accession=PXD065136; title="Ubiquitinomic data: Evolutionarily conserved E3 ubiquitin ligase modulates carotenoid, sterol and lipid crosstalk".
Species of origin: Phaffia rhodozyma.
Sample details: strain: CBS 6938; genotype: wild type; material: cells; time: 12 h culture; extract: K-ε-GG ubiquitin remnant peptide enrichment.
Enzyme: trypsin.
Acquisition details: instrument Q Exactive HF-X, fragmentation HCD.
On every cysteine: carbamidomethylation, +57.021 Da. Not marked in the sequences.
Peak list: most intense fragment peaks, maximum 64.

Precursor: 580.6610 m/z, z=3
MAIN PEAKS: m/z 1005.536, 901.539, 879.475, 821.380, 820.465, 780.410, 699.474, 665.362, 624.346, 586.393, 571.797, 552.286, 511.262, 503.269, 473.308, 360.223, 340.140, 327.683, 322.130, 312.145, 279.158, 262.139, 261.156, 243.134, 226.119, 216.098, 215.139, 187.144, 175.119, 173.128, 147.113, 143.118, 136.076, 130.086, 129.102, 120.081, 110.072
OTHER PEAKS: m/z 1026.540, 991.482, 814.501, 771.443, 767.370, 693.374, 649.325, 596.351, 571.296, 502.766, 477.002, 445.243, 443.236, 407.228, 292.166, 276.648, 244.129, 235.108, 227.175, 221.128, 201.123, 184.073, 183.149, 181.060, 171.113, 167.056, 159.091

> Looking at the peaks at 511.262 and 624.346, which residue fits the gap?
gap=113.084; residue=leucine or isoleucine (L/I); residue mass=113.084

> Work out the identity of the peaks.
y1 = 147.11, y2 = 261.16, y3 = 360.22, y4 = 473.31, y5 = 586.39, y6 = 699.47, y7 = 814.50, y8 = 901.54, b5 = 511.26, b6 = 624.35, y1-18 = 129.10, y1-17 = 130.09, y2-17 = 244.13, b7-18 = 693.37, a6 = 596.35

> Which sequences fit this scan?
K[+114.0429]GGPGISQSDLLIVNK [high, 99%]
Likely also present: KTNAHLPSDSQLFVSLHNGPR (4+), giving y1 = 175.12, y4 = 443.24, b5 = 552.29, y7 = 780.41, y8 = 879.48, y9 = 1026.54